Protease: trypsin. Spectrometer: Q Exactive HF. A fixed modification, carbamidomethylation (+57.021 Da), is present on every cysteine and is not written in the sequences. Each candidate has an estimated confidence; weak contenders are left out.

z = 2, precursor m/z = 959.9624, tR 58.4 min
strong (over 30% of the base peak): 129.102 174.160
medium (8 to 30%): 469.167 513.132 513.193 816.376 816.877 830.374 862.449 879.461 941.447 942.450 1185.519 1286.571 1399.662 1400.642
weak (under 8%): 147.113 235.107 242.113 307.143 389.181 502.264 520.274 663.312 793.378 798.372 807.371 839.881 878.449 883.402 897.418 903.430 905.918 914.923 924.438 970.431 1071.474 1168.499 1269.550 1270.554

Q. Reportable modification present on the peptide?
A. The answer is no.

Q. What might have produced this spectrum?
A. ATSFLLTNTSGYNELCK
Est. probability: 0.99
Could also be: nothing close

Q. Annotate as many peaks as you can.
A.
* 147.113 = y_1
* 307.143 = y_2
* 663.312 = y_5
* 883.402 = y_7
* 970.431 = y_8
* 1071.474 = y_9
* 1185.519 = y_10
* 1286.571 = y_11
* 1399.662 = y_12
* 924.438 = y_16++
* 520.274 = b_5
* 129.102 = y_1-H2O
* 1168.499 = y_10-NH3
* 1269.550 = y_11-NH3
* 242.113 = b_3-H2O
* 389.181 = b_4-H2O
* 502.264 = b_5-H2O
* 1270.554 = y_11-NH3 13C

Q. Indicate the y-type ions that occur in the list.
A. y1, y2, y5, y7, y8, y9, y10, y11, y12 and y16.

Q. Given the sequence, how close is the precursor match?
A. Error -2.1 ppm vs. calculated m/z 959.9644.

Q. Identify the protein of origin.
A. Phage major capsid protein (RI555_07500, A0AAW8WFW7, Lactiplantibacillus pentosus), residues 268 to 284.